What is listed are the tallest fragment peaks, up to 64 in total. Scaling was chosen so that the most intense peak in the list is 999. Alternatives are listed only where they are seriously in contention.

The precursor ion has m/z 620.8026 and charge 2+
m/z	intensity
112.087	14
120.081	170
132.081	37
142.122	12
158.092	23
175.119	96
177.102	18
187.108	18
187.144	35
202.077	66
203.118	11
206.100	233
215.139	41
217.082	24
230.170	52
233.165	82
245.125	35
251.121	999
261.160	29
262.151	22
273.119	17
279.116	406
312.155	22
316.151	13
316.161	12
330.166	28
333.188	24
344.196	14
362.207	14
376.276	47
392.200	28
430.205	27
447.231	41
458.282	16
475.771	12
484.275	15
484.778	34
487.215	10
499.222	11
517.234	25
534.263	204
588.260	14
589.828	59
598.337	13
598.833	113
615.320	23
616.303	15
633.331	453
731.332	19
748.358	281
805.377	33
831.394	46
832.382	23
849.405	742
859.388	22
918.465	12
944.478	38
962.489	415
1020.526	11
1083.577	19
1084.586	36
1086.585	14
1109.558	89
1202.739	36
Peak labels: y1 at 175.119 | y2 at 262.151 | y3 at 333.188 | y4 at 447.231 | y5 at 534.263 | y6 at 633.331 | y7 at 748.358 | y8 at 849.405 | y9 at 962.489 | y10 at 1109.558 | b2 at 279.116 | b3 at 392.200 | y1-NH3 at 158.092 | y2-NH3 at 245.125 | y3-NH3 at 316.161 | y4-NH3 at 430.205 | y5-NH3 at 517.234 | y6-H2O at 615.320 | y6-NH3 at 616.303 | y7-NH3 at 731.332 | y8-H2O at 831.394 | y8-NH3 at 832.382 | y9-H2O at 944.478 | a2 at 251.121 | int(VS) at 187.108 | int(IT-CO) at 187.144 | int(IT) at 215.139 | int(TD) at 217.082 | int(FI-CO) at 233.165 | int(FI) at 261.160 | int(SNA) at 273.119 | int(ITD-H2O) at 312.155 | int(TDV) at 316.151 | int(ITD) at 330.166 | int(FIT-H2O) at 344.196 | int(FIT) at 362.207 | imm R-NH3 at 112.087 | imm F at 120.081
Likeliest peptide: MFITDVSNASR [confident]
Modifications: none
Share of listed intensity explained: 83%
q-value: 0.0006

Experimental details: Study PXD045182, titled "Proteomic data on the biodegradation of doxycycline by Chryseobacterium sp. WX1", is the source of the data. The sample was sourced from Chryseobacterium sp. P567. Conditions of this sample: strain: WX1; material: cells; time: 24 h; medium: doxycycline degradation medium. enzyme=trypsin. Spectra from Orbitrap Exploris 480, fragmentation method HCD.